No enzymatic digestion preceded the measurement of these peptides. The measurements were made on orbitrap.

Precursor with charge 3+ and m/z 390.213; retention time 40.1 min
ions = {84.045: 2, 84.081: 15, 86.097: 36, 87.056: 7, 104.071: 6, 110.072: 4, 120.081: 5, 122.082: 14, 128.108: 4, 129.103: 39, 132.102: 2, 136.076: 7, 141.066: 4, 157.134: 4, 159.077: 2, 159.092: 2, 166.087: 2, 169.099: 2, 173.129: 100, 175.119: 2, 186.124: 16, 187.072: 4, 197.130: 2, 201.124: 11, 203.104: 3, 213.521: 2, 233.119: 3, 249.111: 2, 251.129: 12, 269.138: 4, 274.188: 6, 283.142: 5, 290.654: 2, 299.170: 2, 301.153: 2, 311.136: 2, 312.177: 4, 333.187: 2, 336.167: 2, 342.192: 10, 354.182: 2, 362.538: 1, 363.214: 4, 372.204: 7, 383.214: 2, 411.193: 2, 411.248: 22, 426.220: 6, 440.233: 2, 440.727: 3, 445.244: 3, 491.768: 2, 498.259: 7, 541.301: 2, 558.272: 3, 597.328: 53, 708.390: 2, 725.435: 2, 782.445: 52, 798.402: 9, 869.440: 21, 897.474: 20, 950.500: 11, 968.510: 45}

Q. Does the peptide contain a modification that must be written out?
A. No reportable modification.

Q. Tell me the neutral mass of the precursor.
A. Subtract 1.00728 from the m/z and multiply the result by 3: 1167.617 Da.

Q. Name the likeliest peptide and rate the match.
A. SLADGKWHRV [99%]

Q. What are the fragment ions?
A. 84.08 is immonium K-NH3, 86.10 is immonium L/I, 110.07 is immonium H, 159.08 is int AD-CO, 159.09 is immonium W, 173.13 is a2, 186.12 is int GK, 187.07 is int AD, 201.12 is b2, 274.19 is y2, 290.65 is y4-NH3++, 299.17 is y4++, 301.15 is int DGK, 363.21 is y5++, 372.20 is int GKW, 383.21 is y6-NH3++, 411.25 is y3, 440.23 is y7-H2O++, 440.73 is y7-NH3++, 541.30 is y9++, 597.33 is y4, 782.45 is y6, 897.47 is y7, 950.50 is y8-H2O, 968.51 is y8

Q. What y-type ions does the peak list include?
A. y2, y3, y4, y5, y6, y7, y8 and y9.

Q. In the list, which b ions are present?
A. b2.